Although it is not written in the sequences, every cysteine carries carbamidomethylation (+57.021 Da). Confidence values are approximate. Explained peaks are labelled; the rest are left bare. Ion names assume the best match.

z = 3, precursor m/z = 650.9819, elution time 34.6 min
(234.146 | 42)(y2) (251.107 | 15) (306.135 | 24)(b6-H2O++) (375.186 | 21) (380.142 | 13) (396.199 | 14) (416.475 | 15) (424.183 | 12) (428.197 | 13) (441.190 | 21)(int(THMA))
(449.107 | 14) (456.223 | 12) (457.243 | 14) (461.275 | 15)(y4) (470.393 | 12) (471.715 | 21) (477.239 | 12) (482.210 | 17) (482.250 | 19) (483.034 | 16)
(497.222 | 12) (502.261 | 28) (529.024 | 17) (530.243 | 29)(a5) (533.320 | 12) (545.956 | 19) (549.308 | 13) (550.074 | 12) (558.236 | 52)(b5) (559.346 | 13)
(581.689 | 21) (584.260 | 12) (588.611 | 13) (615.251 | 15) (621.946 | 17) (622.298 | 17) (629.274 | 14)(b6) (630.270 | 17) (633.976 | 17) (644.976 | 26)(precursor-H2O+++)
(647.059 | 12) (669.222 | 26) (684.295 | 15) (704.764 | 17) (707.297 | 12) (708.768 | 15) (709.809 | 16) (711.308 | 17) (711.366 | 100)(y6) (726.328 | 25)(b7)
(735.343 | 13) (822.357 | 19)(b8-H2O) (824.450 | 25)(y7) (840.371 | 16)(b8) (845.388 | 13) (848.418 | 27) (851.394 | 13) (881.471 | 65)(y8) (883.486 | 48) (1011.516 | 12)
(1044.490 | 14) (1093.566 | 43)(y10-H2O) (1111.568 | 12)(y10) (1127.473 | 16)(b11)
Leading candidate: STTHMAPNTEGLYSVQSK 99%
Mods: none
Cleavages seen: 9 of 17
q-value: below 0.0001
Residues whose order the peaks leave open: S1-M5, T9-E10, Y13-S14, V15-Q16, S17-K18

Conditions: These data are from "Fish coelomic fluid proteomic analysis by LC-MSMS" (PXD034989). Enzyme: trypsin. Instrument = timsTOF Pro.